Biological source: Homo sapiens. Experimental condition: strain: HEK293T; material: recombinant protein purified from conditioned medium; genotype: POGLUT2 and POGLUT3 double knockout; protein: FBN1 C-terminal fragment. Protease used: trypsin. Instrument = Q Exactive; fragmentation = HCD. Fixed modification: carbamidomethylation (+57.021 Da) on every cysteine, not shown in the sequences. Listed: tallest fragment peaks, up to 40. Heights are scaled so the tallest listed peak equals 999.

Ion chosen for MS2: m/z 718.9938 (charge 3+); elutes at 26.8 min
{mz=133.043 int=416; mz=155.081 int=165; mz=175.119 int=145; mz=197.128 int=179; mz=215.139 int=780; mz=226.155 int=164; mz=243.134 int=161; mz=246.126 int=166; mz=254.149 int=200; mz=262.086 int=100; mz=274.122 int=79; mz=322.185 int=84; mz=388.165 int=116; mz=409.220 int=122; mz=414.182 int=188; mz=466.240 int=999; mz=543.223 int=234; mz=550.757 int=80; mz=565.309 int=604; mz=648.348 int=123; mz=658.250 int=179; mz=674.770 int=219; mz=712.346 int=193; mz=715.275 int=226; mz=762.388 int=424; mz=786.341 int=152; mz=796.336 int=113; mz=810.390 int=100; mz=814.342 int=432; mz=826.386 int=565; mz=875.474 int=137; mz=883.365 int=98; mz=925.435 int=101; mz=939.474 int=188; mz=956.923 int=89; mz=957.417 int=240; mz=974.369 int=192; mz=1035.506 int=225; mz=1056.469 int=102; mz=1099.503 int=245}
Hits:
1. EIPGVCEN[Deamidated]GVCINM[Oxidation]VGSFR	85%
PTMs: deamidation on N8 and oxidation on M14
Share of listed intensity explained: 75%
Bonds covered: 10 of 18
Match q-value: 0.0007
Protein: Fibrillin-1 (FBN1, P35555)
Position in protein: 1772-1790
Neutral mass: 2153.960 Da
Stretches of unproven order: E1-I2, P3-V10
Fragment matches:
466.240 → y4
215.139 → a2
565.309 → y5
826.386 → y7
762.388 → y7-CH4SO
133.043 → imm C(cam)
1099.503 → y9
543.223 → int(PGVCE)
1035.506 → y9-CH4SO
254.149 → int(PGV)
712.346 → y6
414.182 → int(PGVC)
939.474 → y8
658.250 → int(PGVCEN[Deamidated])
246.126 → int(CI-CO)
155.081 → int(PG)
243.134 → b2
175.119 → y1
875.474 → y8-CH4SO
648.348 → y6-CH4SO
409.220 → y3
388.165 → int(CIN)
1056.469 → b10
262.086 → int(NM[Oxidation])
956.923 → y17(2+)
322.185 → y2
274.122 → int(CI)